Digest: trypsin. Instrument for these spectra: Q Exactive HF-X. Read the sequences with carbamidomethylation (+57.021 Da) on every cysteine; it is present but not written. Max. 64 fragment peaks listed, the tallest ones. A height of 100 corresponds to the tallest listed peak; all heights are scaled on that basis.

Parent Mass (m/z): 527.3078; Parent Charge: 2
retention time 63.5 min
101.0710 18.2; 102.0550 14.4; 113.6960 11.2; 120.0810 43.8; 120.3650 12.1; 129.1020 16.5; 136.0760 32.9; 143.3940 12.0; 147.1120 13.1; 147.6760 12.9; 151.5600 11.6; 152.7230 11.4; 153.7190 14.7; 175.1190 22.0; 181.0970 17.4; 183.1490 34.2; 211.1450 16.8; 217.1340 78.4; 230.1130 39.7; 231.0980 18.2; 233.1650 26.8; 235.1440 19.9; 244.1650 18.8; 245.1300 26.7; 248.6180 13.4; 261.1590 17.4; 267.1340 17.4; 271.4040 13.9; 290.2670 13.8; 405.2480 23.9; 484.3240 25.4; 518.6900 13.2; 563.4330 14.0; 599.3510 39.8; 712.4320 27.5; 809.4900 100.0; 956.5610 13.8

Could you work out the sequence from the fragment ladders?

The precursor ion (m/z 527.3078, charge 2+) has a neutral mass of 1052.601 Da.

Reading the y ions from the C-terminus, with water plus a proton (19.018) as the start:
y1 175.1190: +156.1012 = R
y? 484.3240: +309.2050 = residues not identified by this step
y? 599.3510: +115.0270 = D
y? 712.4320: +113.0810 = L/I
y? 809.4900: +97.0580 = P
y? 956.5610: +147.0710 = F
Going from the last y ion to the whole peptide (MH+): 97.05 = P

Partial sequence: PFPLD[gap 309.2050]R. Read L as L or I.

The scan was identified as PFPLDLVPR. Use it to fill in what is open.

LVP accounts for the 309.2050 gap (calc. 309.205).
The peptide's calculated mass is 1052.602 Da.

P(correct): 0.99
Peak assignments: y7 (809.4900) | a2 (217.1340) | immonium F (120.0810) | y5 (599.3510) | int PL-CO (183.1490) | y6 (712.4320) | b2 (245.1300) | y4 (484.3240) | y7++ (405.2480) | y1 (175.1190) | int PL (211.1450) | y8 (956.5610)